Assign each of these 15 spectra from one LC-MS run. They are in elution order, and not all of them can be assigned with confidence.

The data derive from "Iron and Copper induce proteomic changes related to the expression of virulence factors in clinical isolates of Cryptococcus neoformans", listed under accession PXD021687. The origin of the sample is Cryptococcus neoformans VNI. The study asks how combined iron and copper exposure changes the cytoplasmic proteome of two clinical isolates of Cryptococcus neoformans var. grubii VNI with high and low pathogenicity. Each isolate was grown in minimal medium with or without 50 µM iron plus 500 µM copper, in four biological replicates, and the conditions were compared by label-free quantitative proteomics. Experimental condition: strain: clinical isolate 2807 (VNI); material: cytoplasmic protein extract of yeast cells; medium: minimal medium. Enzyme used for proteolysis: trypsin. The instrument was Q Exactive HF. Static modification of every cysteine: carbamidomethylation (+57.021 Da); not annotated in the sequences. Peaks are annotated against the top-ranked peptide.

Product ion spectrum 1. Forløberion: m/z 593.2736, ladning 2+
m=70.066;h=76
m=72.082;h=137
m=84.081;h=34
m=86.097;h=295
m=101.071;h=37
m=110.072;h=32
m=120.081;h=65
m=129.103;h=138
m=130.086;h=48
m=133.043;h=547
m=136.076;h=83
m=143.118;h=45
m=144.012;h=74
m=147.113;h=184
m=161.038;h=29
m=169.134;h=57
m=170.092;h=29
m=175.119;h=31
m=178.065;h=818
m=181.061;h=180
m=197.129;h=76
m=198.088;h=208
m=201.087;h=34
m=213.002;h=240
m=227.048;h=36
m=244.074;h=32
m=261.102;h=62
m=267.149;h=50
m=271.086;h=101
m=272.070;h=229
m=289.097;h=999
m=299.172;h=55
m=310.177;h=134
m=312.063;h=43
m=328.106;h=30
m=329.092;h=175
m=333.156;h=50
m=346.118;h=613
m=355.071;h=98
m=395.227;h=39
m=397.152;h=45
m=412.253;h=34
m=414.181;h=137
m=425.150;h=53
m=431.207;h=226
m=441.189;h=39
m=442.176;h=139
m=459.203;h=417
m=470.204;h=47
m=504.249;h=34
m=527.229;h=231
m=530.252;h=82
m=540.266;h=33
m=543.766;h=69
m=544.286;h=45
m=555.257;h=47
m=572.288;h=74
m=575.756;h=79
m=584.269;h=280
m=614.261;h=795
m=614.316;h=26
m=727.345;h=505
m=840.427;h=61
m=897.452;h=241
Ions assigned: {"147.113": "y1 +K", "310.177": "y2 +Y", "470.204": "y3 +C", "527.229": "y4 +G", "614.261": "y5 +S", "727.345": "y6 +I", "840.427": "y7 +L", "897.452": "y8 +G", "289.097": "b2 +CQ", "346.118": "b3 +G", "459.203": "b4 +L", "572.288": "b5 +I", "129.103": "y1-H2O", "130.086": "y1-NH3", "504.249": "y9-H2O^2", "271.086": "b2-H2O", "272.070": "b2-NH3", "328.106": "b3-H2O", "329.092": "b3-NH3", "441.189": "b4-H2O", "442.176": "b4-NH3", "555.257": "b5-NH3", "133.043": "a1", "261.102": "a2", "431.207": "a4", "584.269": "prec-H2O^2", "299.172": "internal QGL", "412.253": "internal QGLI", "84.081": "immonium K-NH3", "86.097": "immonium L/I", "101.071": "immonium Q", "136.076": "immonium Y"}
Candidates, best first:
1. CQGLISGCYK (prob. 0.99)
Matched intensity: 69%
Order not fixed by the main ion series: C1-Q2

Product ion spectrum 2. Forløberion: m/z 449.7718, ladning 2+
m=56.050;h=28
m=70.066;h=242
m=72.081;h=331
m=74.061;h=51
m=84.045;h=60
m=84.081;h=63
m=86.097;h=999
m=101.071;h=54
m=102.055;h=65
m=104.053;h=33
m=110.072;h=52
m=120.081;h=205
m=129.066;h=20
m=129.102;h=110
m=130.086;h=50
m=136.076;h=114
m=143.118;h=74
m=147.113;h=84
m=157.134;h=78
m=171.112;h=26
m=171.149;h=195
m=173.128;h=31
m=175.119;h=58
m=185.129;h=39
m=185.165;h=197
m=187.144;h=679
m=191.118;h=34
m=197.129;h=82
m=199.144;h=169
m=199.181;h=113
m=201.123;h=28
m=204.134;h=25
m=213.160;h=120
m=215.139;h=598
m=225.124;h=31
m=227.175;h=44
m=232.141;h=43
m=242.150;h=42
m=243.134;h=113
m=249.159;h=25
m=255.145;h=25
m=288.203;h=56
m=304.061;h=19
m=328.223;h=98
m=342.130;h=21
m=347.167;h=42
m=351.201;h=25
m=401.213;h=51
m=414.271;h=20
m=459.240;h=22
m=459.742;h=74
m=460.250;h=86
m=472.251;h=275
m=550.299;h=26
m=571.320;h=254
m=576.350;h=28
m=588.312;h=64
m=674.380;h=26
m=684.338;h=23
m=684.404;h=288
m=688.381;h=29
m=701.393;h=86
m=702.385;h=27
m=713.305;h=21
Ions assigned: {"175.119": "y1 +R", "571.320": "y5", "684.404": "y6 +I", "215.139": "b2 +TL", "328.223": "b3 +I", "255.145": "y2-NH3", "197.129": "b2-H2O", "74.061": "a1", "187.144": "a2", "199.181": "internal LI-CO", "227.175": "internal LI", "70.066": "immonium P", "86.097": "immonium L/I"}
Candidates, best first:
1. TLITTPPR (prob. 0.90)
Matched intensity: 50%
Order not fixed by the main ion series: T1-L2, T4-P7

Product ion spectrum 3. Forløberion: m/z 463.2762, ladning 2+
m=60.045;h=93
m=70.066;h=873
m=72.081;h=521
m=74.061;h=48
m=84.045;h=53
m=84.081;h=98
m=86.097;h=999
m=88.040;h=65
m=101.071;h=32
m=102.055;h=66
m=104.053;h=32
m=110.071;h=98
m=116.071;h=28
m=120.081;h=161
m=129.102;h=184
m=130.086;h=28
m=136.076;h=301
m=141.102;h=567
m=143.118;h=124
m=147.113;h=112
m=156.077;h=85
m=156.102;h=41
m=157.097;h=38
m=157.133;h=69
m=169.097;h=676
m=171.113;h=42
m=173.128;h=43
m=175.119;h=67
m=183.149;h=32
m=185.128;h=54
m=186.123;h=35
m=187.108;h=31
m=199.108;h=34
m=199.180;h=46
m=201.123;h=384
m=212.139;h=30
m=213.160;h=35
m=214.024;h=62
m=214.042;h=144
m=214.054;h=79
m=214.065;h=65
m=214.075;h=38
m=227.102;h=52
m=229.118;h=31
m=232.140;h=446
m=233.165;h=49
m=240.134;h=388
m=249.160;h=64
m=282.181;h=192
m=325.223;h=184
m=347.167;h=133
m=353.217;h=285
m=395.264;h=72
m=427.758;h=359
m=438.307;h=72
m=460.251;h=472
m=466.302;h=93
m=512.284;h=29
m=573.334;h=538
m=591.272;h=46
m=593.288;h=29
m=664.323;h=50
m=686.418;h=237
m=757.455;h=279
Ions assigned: {"175.119": "y1 +R", "232.140": "y2 +G", "347.167": "y3 +D", "460.251": "y4 +L", "573.334": "y5 +I", "686.418": "y6 +L", "757.455": "y7 +A", "427.758": "y8^2 +P", "169.097": "b2 +AP", "240.134": "b3 +A", "353.217": "b4 +L", "466.302": "b5 +I", "141.102": "a2", "212.139": "a3", "325.223": "a4", "438.307": "a5", "157.133": "internal AL-CO", "185.128": "internal AL", "201.123": "internal LD-CO", "229.118": "internal LD", "282.181": "internal PAL", "395.264": "internal PALI", "70.066": "immonium P", "86.097": "immonium L/I", "88.040": "immonium D"}
Candidates, best first:
1. APALILDGR (prob. 0.99)
Matched intensity: 71%
Order not fixed by the main ion series: none

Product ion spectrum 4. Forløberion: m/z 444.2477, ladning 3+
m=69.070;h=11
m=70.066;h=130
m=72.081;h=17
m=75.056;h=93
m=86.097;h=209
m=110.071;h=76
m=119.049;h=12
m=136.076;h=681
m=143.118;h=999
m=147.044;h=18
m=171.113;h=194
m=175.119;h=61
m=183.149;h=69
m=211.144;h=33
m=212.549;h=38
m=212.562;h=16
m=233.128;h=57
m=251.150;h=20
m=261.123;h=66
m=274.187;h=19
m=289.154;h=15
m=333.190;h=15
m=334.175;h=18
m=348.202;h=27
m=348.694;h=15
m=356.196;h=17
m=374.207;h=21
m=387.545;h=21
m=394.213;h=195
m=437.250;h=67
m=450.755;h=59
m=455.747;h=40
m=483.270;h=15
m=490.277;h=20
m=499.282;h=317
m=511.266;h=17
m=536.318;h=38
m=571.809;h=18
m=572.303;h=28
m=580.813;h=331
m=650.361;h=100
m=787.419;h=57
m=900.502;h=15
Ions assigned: {"175.119": "y1 +R", "274.187": "y2 +V", "437.250": "y3 +Y", "536.318": "y4 +V", "650.361": "y5 +N", "787.419": "y6 +H", "394.213": "y6^2", "900.502": "y7 +L", "450.755": "y7^2", "499.282": "y8^2 +P", "333.190": "y8^3", "580.813": "y9^2 +Y", "387.545": "y9^3", "171.113": "b2 +GI", "334.175": "b3 +Y", "572.303": "y9-NH3^2", "143.118": "a2", "183.149": "internal PL-CO", "211.144": "internal PL", "233.128": "internal YP-CO", "251.150": "internal LH", "261.123": "internal YP", "348.202": "internal PLH", "374.207": "internal IYP", "511.266": "internal YPLH", "70.066": "immonium P", "72.081": "immonium V", "86.097": "immonium L/I", "110.071": "immonium H", "136.076": "immonium Y"}
Candidates, best first:
1. GIYPLHNVYVR (prob. 0.99)
Matched intensity: 92%
Order not fixed by the main ion series: G1-I2

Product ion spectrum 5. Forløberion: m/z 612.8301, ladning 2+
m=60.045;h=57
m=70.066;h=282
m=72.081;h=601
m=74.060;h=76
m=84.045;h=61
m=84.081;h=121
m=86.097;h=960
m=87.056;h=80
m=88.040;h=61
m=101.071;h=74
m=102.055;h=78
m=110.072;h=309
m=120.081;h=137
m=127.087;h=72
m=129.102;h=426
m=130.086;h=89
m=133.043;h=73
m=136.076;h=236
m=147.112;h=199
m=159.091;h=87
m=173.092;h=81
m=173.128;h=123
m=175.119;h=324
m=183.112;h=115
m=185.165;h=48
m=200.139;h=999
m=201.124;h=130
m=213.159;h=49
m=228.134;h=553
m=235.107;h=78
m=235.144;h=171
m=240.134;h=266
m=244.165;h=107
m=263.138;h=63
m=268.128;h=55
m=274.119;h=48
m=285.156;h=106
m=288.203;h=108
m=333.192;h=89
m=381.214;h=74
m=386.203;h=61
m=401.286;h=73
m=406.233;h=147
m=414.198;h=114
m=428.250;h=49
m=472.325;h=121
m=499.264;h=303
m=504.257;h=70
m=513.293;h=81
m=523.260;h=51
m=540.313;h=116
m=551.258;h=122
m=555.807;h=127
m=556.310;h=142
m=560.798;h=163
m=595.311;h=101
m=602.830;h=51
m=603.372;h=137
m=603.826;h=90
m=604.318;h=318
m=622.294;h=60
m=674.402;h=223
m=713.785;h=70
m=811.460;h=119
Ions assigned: {"175.119": "y1 +R", "288.203": "y2 +L", "401.286": "y3 +I", "472.325": "y4 +A", "674.402": "y6 +AM", "811.460": "y7 +H", "406.233": "y7^2", "499.264": "y9^2 +GE", "555.807": "y10^2 +L", "228.134": "b2 +NL", "285.156": "b3 +G", "414.198": "b4 +E", "551.258": "b5 +H", "622.294": "b6 +A", "268.128": "b3-NH3", "87.056": "a1", "200.139": "a2", "386.203": "a4", "523.260": "a5", "603.826": "prec-H2O^2", "604.318": "prec-NH3^2", "274.119": "internal AMA", "84.045": "immonium E-H2O", "86.097": "immonium L/I", "102.055": "immonium E", "110.072": "immonium H", "556.310": "y10^2 iso1"}
Candidates, best first:
1. NLGEHAMAILR (prob. 0.99)
Matched intensity: 54%
Order not fixed by the main ion series: none

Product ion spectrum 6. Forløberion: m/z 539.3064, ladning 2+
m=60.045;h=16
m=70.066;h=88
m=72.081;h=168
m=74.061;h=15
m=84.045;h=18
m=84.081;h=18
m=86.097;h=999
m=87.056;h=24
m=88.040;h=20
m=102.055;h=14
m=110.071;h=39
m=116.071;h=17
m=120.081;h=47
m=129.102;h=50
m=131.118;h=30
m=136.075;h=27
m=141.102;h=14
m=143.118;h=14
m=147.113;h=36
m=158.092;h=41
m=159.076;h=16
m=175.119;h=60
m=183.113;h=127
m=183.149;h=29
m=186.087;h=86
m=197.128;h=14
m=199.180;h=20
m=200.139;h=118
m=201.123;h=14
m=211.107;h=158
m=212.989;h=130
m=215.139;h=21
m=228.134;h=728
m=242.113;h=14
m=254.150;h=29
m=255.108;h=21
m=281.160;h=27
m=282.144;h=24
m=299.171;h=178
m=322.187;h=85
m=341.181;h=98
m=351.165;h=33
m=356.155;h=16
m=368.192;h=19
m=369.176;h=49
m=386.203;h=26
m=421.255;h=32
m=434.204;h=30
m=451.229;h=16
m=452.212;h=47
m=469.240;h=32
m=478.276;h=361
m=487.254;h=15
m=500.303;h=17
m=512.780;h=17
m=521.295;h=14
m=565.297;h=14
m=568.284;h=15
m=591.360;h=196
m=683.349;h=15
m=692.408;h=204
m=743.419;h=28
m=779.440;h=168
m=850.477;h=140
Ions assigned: {"175.119": "y1 +R", "322.187": "y2 +F", "421.255": "y3 +V", "478.276": "y4 +G", "591.360": "y5 +I", "692.408": "y6 +T", "779.440": "y7 +S", "850.477": "y8 +A", "228.134": "b2 +LN", "299.171": "b3 +A", "386.203": "b4 +S", "487.254": "b5 +T", "158.092": "y1-NH3", "211.107": "b2-NH3", "281.160": "b3-H2O", "282.144": "b3-NH3", "368.192": "b4-H2O", "369.176": "b4-NH3", "469.240": "b5-H2O", "200.139": "a2", "159.076": "internal AS", "186.087": "internal NA", "197.128": "internal TI-H2O", "215.139": "internal TI", "60.045": "immonium S", "72.081": "immonium V", "74.061": "immonium T", "86.097": "immonium L/I", "87.056": "immonium N", "120.081": "immonium F"}
Candidates, best first:
1. LNASTIGVFR (prob. 0.99)
Matched intensity: 78%
Order not fixed by the main ion series: L1-N2

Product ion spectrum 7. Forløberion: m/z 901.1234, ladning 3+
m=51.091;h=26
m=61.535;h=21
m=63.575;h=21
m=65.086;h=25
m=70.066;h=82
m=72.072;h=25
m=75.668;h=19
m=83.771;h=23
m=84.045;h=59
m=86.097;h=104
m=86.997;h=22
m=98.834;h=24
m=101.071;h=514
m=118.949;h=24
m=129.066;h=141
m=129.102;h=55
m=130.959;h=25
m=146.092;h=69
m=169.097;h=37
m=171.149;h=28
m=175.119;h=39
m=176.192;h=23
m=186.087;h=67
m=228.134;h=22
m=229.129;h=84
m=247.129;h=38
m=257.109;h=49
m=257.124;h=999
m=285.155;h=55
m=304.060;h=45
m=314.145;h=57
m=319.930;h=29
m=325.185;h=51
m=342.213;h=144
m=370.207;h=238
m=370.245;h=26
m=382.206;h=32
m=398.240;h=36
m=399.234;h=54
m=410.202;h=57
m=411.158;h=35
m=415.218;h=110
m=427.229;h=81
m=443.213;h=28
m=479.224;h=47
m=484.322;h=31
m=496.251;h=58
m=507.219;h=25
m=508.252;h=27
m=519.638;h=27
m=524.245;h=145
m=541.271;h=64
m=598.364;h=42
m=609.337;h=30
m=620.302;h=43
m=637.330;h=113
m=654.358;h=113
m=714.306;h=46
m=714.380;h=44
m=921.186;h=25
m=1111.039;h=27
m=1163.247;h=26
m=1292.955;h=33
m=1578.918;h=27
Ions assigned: {"175.119": "y1 +R", "484.322": "y4 +PVL", "598.364": "y5 +N", "129.066": "b2 +AG", "257.124": "b3 +Q", "370.207": "b4 +I", "427.229": "b5 +G", "541.271": "b6 +N", "654.358": "b7 +I", "370.245": "y3-NH3", "410.202": "b5-NH3", "524.245": "b6-NH3", "637.330": "b7-NH3", "101.071": "a2", "229.129": "a3", "342.213": "a4", "399.234": "a5", "186.087": "internal GQ", "228.134": "internal NI", "285.155": "internal IGN", "398.240": "internal IGNI", "70.066": "immonium P", "84.045": "immonium E-H2O", "86.097": "immonium L/I"}
Candidates, best first:
1. AGQIGNIVDPQNHVSLTEDDNPVLR (prob. 0.90)
Matched intensity: 70%
Order not fixed by the main ion series: A1-G2, V8-D20, P22-L24

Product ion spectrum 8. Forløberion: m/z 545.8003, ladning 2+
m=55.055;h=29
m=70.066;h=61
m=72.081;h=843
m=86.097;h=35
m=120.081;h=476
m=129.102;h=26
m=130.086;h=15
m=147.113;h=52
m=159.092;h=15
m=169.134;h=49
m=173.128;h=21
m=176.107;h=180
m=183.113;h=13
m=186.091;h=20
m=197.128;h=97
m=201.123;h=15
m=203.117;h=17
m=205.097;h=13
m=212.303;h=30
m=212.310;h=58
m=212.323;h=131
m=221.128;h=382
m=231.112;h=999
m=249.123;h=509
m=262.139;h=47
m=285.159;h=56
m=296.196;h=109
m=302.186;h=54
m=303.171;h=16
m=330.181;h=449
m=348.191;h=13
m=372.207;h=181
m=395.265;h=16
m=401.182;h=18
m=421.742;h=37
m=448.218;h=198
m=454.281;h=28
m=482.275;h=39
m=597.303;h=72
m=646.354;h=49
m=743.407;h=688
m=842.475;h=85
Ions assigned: {"147.113": "y1 +K", "262.139": "y2 +D", "448.218": "y3 +W", "646.354": "y5 +VV", "743.407": "y6 +P", "372.207": "y6^2", "842.475": "y7 +V", "421.742": "y7^2", "249.123": "b2 +FT", "348.191": "b3 +V", "129.102": "y1-H2O", "130.086": "y1-NH3", "231.112": "b2-H2O", "330.181": "b3-H2O", "221.128": "a2", "169.134": "internal VP-CO", "173.128": "internal TV-CO", "183.113": "internal TV-H2O", "197.128": "internal VP", "201.123": "internal TV", "296.196": "internal VPV", "395.265": "internal VPVV", "401.182": "internal VWD", "482.275": "internal PVVW", "597.303": "internal PVVWD", "70.066": "immonium P", "72.081": "immonium V", "120.081": "immonium F", "159.092": "immonium W"}
Candidates, best first:
1. FTVPVVWDK (prob. 0.99)
Matched intensity: 89%
Order not fixed by the main ion series: F1-T2

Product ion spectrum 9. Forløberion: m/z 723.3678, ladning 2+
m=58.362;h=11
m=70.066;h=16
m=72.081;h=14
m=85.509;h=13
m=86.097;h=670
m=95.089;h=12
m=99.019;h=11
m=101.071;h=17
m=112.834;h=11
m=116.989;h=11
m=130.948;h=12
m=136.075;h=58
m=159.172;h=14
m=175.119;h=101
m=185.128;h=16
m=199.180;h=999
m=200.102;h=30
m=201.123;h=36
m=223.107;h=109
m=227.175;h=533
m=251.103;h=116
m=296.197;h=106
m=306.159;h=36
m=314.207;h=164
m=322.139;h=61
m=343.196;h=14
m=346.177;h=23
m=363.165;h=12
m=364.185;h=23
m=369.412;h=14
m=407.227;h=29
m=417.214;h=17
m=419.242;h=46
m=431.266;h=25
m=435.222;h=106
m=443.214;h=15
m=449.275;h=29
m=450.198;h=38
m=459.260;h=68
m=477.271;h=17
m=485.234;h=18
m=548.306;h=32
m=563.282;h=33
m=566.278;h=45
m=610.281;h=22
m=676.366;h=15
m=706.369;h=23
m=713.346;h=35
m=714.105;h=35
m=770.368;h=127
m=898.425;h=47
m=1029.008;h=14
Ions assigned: {"175.119": "y1 +R", "306.159": "y2 +M", "419.242": "y3 +L", "566.278": "y4 +M(ox)", "713.346": "y5 +F", "770.368": "y6 +G", "898.425": "y7 +Q", "485.234": "y8^2 +A", "610.281": "y10^2 +SY", "227.175": "b2 +II", "314.207": "b3 +S", "477.271": "b4 +Y", "548.306": "b5 +A", "676.366": "b6 +Q", "706.369": "y6-CH4SO", "296.197": "b3-H2O", "459.260": "b4-H2O", "199.180": "a2", "449.275": "a4", "200.102": "internal AQ", "201.123": "internal IS", "223.107": "internal SY-CO", "251.103": "internal SY", "322.139": "internal SYA", "346.177": "internal ISY-H2O", "363.165": "internal YAQ", "364.185": "internal ISY", "435.222": "internal ISYA", "450.198": "internal SYAQ", "86.097": "immonium L/I", "101.071": "immonium Q", "136.075": "immonium Y"}
Candidates, best first:
1. IISYAQGFM(ox)LMR (prob. 0.99)
Matched intensity: 92%
Order not fixed by the main ion series: none

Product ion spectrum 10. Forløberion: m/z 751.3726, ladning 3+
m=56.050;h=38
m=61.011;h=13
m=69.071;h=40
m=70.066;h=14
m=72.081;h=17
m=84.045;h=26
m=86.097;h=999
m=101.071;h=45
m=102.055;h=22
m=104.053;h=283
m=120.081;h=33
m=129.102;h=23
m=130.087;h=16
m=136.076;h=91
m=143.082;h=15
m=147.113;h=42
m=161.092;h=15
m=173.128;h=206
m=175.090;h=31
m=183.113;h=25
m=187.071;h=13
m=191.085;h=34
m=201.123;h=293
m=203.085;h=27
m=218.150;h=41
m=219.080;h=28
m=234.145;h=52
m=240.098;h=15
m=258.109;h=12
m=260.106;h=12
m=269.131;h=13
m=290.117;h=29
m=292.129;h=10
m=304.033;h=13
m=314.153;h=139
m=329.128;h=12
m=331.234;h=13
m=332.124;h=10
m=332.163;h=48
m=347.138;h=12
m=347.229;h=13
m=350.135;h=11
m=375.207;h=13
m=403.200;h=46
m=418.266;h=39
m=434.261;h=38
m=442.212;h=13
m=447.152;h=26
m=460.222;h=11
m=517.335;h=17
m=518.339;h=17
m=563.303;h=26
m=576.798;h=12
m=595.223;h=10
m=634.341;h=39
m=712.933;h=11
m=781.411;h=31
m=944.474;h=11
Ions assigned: {"147.113": "y1 +K", "234.145": "y2 +S", "347.229": "y3 +L", "434.261": "y4 +S", "563.303": "y5 +E", "634.341": "y6 +A", "781.411": "y7 +F", "944.474": "y8 +Y", "201.123": "b2 +IS", "332.163": "b3 +M", "403.200": "b4 +A", "460.222": "b5 +G", "129.102": "y1-H2O", "130.087": "y1-NH3", "183.113": "b2-H2O", "314.153": "b3-H2O", "442.212": "b5-H2O", "173.128": "a2", "375.207": "a4", "175.090": "internal MA-CO", "191.085": "internal SM-CO", "203.085": "internal MA", "219.080": "internal SM", "260.106": "internal MAG", "290.117": "internal SMA", "292.129": "internal QY", "347.138": "internal SMAG", "84.045": "immonium E-H2O", "86.097": "immonium L/I", "101.071": "immonium Q", "102.055": "immonium E", "104.053": "immonium M", "120.081": "immonium F", "136.076": "immonium Y"}
Candidates, best first:
1. ISMAGLNEHNIQYFAESLSK (prob. 0.99)
Matched intensity: 86%
Order not fixed by the main ion series: I1-S2, L6-Q12

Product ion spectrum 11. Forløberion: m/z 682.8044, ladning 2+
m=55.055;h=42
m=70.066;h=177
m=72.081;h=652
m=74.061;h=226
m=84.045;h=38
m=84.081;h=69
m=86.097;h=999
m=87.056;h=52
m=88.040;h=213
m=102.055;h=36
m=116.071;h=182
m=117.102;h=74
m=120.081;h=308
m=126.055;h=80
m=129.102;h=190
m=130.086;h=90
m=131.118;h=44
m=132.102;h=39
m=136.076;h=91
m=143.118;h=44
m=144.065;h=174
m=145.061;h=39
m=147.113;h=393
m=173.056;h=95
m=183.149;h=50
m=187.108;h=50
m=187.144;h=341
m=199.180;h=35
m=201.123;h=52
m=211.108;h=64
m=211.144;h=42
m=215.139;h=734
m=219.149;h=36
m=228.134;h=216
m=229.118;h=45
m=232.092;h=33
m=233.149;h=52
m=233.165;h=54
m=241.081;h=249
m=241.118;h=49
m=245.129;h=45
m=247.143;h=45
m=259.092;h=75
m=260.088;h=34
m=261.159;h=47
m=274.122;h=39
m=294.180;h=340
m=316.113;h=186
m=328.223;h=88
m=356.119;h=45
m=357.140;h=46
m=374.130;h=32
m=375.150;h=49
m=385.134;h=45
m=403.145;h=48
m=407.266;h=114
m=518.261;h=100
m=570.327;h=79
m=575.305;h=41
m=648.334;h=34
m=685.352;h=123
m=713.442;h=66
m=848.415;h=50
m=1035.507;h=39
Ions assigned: {"147.113": "y1 +K", "294.180": "y2 +F", "407.266": "y3 +L", "570.327": "y4 +Y", "685.352": "y5 +D", "848.415": "y6 +Y", "144.065": "b1 +(ac)-T", "259.092": "b2 +D", "316.113": "b3 +G", "403.145": "b4 +S", "129.102": "y1-H2O", "130.086": "y1-NH3", "241.081": "b2-H2O", "385.134": "b4-H2O", "116.071": "a1", "375.150": "a4", "145.061": "internal GS", "173.056": "internal DG", "233.165": "internal LF-CO", "260.088": "internal DGS", "261.159": "internal LF", "374.130": "internal DGSN", "74.061": "immonium T", "84.081": "immonium K-NH3", "86.097": "immonium L/I", "87.056": "immonium N", "88.040": "immonium D", "120.081": "immonium F", "136.076": "immonium Y"}
Candidates, best first:
1. (ac)-TDGSNYDYLFK (prob. 0.99)
Matched intensity: 56%
Order not fixed by the main ion series: none

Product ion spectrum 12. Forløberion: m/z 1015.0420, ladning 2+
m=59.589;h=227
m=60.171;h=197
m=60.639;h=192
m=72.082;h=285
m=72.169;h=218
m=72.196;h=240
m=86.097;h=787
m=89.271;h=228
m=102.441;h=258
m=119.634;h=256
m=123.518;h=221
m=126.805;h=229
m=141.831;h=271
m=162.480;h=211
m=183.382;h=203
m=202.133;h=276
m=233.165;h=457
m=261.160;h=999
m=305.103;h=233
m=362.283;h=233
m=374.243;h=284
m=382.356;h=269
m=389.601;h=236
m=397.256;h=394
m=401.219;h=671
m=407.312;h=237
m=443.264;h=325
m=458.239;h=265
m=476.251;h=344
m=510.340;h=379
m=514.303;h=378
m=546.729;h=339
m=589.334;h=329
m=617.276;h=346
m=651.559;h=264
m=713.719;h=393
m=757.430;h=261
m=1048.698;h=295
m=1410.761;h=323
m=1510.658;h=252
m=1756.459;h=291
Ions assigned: {"397.256": "y3 +LHK", "510.340": "y4 +I", "261.160": "b2 +FI", "374.243": "b3 +I", "589.334": "b6 +SAG", "443.264": "b4-H2O", "514.303": "b5-H2O", "233.165": "a2", "86.097": "immonium L/I"}
Candidates, best first:
1. FIISAGPLAGQDYADILHK (prob. 0.90)
Matched intensity: 33%
Order not fixed by the main ion series: F1-I2, S4-G6, P7-D15, L17-K19

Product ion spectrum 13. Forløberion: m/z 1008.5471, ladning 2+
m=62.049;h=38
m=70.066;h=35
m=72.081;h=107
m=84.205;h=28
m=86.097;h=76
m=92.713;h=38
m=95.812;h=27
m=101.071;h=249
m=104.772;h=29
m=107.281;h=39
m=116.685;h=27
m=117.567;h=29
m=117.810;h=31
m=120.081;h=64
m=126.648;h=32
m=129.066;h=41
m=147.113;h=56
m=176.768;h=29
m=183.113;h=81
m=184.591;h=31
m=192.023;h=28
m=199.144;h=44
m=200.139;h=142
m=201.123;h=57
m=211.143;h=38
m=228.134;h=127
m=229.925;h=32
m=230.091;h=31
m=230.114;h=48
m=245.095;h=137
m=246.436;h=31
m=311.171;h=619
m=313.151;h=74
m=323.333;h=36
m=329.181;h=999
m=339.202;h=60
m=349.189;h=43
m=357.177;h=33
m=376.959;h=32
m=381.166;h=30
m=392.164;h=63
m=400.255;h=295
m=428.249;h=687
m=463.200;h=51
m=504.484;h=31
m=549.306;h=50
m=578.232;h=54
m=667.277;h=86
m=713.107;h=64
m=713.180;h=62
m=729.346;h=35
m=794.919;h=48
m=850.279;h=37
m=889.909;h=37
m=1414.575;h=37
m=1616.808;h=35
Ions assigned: {"147.113": "y1 +K", "349.189": "y3 +MA", "549.306": "y5 +SL", "794.919": "y14^2", "201.123": "b2 +VT", "329.181": "b3 +Q", "428.249": "b4 +V", "200.139": "y2-H2O", "183.113": "b2-H2O", "311.171": "b3-H2O", "400.255": "a4", "211.143": "internal PI", "228.134": "internal QV", "230.114": "internal TQ", "339.202": "internal PIQ", "70.066": "immonium P", "72.081": "immonium V", "86.097": "immonium L/I", "101.071": "immonium Q"}
Candidates, best first:
1. VTQVPIQTSLVDWSLMAK (prob. 0.90)
Matched intensity: 71%
Order not fixed by the main ion series: V1-T2, P5-W13, S14-L15, M16-A17

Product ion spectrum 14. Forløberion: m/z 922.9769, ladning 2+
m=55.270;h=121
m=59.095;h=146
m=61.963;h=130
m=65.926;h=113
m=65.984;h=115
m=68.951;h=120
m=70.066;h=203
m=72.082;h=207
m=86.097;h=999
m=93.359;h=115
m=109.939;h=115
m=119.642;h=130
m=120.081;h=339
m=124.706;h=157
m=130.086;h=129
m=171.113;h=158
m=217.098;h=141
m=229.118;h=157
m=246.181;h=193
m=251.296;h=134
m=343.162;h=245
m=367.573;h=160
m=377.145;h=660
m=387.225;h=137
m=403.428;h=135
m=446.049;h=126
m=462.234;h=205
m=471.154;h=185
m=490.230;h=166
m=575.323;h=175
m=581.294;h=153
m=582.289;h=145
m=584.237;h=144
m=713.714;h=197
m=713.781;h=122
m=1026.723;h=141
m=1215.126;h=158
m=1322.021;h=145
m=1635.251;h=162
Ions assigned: {"246.181": "y2 +VK", "581.294": "y5 +GYD", "377.145": "b3 +FND", "490.230": "b4 +L", "130.086": "y1-NH3", "462.234": "a4", "343.162": "internal NDL", "72.082": "immonium V", "86.097": "immonium L/I", "120.081": "immonium F"}
Candidates, best first:
1. FNDLLGSLQLYGYDVK (prob. 0.90)
Matched intensity: 44%
Order not fixed by the main ion series: F1-D3, L5-Y11, G12-D14, V15-K16

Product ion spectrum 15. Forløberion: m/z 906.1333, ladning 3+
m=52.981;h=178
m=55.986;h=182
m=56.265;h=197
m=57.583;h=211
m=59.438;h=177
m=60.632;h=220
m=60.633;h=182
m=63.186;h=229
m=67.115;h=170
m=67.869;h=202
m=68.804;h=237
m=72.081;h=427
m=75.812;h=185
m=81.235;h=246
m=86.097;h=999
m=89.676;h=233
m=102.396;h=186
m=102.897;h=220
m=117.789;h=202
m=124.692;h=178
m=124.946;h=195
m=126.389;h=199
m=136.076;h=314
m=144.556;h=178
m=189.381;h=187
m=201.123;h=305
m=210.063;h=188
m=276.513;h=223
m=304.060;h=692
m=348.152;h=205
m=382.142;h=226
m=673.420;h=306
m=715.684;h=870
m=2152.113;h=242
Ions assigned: {"673.420": "y6", "382.142": "b3 +YM(ox)A", "72.081": "immonium V", "86.097": "immonium L/I", "136.076": "immonium Y"}
Candidates, best first:
1. YM(ox)AFTDDKEDINSLALTVVSNLLK (prob. 0.60)
2. something unlisted (prob. 0.40)